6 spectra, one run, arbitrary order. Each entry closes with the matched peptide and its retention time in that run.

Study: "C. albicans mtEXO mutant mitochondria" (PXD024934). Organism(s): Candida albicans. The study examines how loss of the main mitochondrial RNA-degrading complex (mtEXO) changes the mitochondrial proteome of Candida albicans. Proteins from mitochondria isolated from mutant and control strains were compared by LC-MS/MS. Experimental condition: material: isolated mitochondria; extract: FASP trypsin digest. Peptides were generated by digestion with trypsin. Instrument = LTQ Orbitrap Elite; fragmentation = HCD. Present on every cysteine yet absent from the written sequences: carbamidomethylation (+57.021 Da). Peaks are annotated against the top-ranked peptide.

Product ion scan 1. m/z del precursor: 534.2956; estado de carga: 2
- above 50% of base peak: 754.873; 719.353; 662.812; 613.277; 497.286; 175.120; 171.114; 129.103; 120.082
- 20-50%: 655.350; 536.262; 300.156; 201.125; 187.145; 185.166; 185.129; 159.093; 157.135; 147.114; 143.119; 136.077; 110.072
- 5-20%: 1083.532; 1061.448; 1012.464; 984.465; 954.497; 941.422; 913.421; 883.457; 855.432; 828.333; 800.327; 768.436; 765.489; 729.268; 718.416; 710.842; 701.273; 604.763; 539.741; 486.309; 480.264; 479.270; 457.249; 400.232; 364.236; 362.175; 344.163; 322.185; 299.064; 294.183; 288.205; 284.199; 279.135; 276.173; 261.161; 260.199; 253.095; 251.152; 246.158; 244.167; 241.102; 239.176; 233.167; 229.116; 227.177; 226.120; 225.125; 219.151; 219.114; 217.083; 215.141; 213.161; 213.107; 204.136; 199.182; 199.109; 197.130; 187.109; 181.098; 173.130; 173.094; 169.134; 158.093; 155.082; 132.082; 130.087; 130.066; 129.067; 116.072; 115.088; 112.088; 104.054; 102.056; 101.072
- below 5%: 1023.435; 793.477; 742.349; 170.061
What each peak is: 147.114 y1, 294.183 y2, 457.249 y3, 655.350 y5, 768.436 y6, 883.457 y7, 954.497 y8, 185.129 b2, 300.156 b3, 129.103 y1-H2O, 130.087 y1-NH3, 276.173 y2-H2O, 157.135 a2, 344.163 int(PTY-H2O), 362.175 int(PTY), 120.082 immonium F, 136.077 immonium Y
Sequence: LADLPTYFK
ID confidence: firm
Lower-ranked matches: -
Elution time: 92.1 minutes

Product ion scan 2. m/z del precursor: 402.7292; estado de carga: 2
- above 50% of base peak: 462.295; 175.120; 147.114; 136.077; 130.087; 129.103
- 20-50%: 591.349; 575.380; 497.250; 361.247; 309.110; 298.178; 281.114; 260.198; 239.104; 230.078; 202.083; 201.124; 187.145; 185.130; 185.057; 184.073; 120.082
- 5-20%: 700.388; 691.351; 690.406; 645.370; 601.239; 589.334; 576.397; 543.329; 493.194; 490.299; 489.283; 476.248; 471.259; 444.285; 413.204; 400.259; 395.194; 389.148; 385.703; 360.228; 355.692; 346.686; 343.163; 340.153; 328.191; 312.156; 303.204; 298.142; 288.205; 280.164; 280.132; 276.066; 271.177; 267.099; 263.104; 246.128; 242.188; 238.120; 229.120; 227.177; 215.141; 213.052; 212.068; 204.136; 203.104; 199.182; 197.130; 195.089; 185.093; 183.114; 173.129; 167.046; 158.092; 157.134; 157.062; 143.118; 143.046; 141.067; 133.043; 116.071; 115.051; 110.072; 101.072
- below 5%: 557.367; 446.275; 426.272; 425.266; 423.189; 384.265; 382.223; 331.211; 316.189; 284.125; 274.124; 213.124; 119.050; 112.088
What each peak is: 147.114 y1, 260.198 y2, 361.247 y3, 462.295 y4, 575.380 y5, 690.406 y6, 230.078 b2, 343.163 b3, 129.103 y1-H2O, 130.087 y1-NH3, 242.188 y2-H2O, 444.285 y4-H2O, 557.367 y5-H2O, 212.068 b2-H2O, 213.052 b2-NH3, 202.083 a2, 298.178 int(LTT-H2O), 316.189 int(LTT)
Sequence: NDLTTLK
ID confidence: firm
Lower-ranked matches: -
Elution time: 34.6 minutes

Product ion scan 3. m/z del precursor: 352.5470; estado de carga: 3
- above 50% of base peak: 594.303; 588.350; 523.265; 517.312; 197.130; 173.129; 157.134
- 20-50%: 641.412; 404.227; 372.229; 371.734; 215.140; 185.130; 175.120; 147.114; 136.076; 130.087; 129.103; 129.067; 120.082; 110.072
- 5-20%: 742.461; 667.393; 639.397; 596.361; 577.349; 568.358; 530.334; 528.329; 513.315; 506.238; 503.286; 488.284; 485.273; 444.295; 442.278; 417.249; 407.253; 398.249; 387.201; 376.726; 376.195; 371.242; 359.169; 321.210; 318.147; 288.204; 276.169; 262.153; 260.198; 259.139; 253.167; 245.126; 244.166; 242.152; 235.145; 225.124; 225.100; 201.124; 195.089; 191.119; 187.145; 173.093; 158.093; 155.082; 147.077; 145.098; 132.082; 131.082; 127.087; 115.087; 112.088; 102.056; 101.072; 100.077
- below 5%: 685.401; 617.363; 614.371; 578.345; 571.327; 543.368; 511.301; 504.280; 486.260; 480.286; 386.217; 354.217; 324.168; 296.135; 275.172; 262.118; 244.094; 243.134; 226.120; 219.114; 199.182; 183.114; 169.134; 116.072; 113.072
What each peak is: 147.114 y1, 275.172 y3, 372.229 y4, 528.329 y5, 641.412 y6, 321.210 y6^2, 742.461 y7, 371.734 y7^2, 407.253 y8^2, 243.134 b2, 129.103 y1-H2O, 130.087 y1-NH3, 201.124 y2-NH3, 354.217 y4-H2O, 511.301 y5-NH3, 398.249 y8-H2O^2, 225.124 b2-H2O, 102.056 a1, 215.140 a2, 112.088 immonium R-NH3
Sequence: EIATLRPGAK
ID confidence: firm
Lower-ranked matches: -
Elution time: 29.6 minutes

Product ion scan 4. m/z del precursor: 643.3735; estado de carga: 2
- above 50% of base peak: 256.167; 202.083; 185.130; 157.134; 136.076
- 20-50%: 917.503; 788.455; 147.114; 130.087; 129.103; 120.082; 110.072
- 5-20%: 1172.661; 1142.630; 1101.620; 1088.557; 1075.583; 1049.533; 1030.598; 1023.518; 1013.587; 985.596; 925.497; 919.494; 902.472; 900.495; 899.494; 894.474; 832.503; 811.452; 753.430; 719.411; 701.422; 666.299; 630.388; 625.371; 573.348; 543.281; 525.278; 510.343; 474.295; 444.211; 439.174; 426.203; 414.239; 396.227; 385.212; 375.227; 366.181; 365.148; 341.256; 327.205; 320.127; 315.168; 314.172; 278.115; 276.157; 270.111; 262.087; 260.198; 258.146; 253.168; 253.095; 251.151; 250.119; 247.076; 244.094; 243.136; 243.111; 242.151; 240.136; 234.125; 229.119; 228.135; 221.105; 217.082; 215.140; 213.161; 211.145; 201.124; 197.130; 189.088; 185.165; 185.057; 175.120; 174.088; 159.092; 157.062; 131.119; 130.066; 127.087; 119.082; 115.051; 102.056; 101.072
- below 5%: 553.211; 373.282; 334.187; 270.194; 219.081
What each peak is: 147.114 y1, 276.157 y2, 375.227 y3, 474.295 y4, 630.388 y6, 701.422 y7, 788.455 y8, 917.503 y9, 1101.620 y11, 1172.661 y12, 185.130 b2, 256.167 b3, 129.103 y1-H2O, 130.087 y1-NH3, 258.146 y2-H2O, 899.494 y9-H2O, 157.134 a2, 228.135 int(AGV), 314.172 int(ALE), 315.168 int(SAGV), 327.205 int(AGVV), 385.212 int(AALE), 102.056 immonium E
Sequence: IAALESAGVVVEK
ID confidence: firm
Lower-ranked matches: -
Elution time: 77.0 minutes

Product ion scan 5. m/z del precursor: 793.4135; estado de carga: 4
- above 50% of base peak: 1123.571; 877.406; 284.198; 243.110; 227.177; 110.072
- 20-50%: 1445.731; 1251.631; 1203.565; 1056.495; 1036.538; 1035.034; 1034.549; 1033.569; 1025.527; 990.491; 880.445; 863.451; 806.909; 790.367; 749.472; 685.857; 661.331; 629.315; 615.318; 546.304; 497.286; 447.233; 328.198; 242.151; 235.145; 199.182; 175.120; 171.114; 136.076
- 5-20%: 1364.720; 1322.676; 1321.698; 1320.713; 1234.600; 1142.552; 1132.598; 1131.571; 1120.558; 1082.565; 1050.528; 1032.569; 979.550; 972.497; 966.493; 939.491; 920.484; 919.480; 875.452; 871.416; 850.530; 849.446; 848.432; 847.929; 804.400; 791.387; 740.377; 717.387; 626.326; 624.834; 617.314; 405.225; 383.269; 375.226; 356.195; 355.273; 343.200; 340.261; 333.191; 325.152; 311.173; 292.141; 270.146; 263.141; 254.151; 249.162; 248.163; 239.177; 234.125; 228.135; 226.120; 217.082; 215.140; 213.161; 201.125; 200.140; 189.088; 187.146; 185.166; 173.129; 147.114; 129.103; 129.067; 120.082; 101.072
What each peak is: 175.120 y1, 333.191 y3, 447.233 y4, 546.304 y5, 661.331 y6, 790.367 y7, 877.406 y8, 990.491 y9, 1445.731 y14, 129.067 b2, 243.110 b3, 356.195 b4, 806.909 b15^2, 863.451 b16^2, 1025.527 b20-H2O^2, 1082.565 b21-NH3^2, 101.072 a2, 328.198 a4, 292.141 int(PGH), 311.173 int(VNP), 405.225 int(PGHI), 110.072 immonium H
Sequence: AGNIPERPCIVNPGHIPSASILSEDVNGTR
ID confidence: firm
Lower-ranked matches: -
Elution time: 97.9 minutes

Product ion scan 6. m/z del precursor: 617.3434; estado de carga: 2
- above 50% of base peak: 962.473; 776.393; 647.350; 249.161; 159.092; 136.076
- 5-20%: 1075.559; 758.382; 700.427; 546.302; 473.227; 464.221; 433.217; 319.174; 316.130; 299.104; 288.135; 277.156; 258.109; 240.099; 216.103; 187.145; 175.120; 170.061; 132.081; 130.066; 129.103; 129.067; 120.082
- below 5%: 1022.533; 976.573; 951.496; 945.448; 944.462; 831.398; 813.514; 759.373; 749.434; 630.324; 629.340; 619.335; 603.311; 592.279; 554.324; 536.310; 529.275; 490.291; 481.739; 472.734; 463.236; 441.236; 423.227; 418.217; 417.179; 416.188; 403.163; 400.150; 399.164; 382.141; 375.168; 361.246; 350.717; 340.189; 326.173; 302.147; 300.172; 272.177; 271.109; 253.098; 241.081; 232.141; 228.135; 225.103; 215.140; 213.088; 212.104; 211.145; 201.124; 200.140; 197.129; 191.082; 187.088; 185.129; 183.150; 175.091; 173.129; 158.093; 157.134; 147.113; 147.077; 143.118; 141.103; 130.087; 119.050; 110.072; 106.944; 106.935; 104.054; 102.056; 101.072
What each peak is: 147.113 y1, 361.246 y3, 490.291 y4, 700.427 y6, 350.717 y6^2, 813.514 y7, 976.573 y8, 258.109 b2, 129.103 y1-H2O, 130.087 y1-NH3, 240.099 b2-H2O, 241.081 b2-NH3, 403.163 b3-H2O, 102.056 a1, 101.072 immonium Q, 136.076 immonium Y
Sequence: EQYLPLETLK
ID confidence: firm
Lower-ranked matches: -
Elution time: 92.5 minutes